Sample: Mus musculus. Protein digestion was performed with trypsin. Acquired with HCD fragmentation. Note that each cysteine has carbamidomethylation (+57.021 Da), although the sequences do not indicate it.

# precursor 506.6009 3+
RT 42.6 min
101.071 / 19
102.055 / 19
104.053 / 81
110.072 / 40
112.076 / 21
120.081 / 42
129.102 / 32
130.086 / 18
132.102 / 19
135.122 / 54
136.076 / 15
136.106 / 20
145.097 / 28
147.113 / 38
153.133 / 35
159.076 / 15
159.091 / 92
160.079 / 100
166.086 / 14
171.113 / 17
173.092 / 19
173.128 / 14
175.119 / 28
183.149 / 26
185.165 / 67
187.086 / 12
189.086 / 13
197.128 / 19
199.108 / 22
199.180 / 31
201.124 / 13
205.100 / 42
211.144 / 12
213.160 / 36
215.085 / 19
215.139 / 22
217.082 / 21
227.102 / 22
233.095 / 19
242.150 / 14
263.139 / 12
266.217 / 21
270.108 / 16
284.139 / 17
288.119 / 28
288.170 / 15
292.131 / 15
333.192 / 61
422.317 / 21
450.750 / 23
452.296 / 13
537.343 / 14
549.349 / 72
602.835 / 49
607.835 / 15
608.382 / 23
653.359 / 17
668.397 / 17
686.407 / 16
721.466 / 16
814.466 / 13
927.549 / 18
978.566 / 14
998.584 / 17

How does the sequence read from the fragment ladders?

For precursor m/z 506.6009 and charge 3+: neutral mass 1516.781 Da.

y ions: C-terminus first, starting mass water plus a proton (19.018):
y1 153.133: +134.115 = K(+6.02)
y2 266.217: +113.084 = L/I
y3 452.296: +186.079 = W
y4 549.349: +97.053 = P
y5 686.407: +137.058 = H
y6 814.466: +128.059 = Q
y7 927.549: +113.083 = L/I
y8 998.584: +71.035 = A
From the last y ion up to MH+: 519.20 = unidentified residues

These steps get as far as [519.20]ALQHPWLK[+6.0201], leaving the gaps open. Any L could be I.

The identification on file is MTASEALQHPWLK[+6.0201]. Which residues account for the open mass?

Gap 519.20 -> MTASE (519.200)
Its calculated mass is 1516.780 Da, and the precursor gives 1516.781.

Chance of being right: 0.99
Ions assigned:
imm. Q	101.071
imm. E	102.055
imm. M	104.053
imm. H	110.072
y1-H2O	135.122
y1-NH3	136.106
y1	153.133
imm. W	159.091
a2	205.100
b2-H2O	215.085
b2	233.095
y2	266.217
int. ASE-H2O	270.108
int. ASE	288.119
y3	452.296
y4	549.349
y10(2+)	607.835
y5	686.407
y6	814.466
y7	927.549
y8	998.584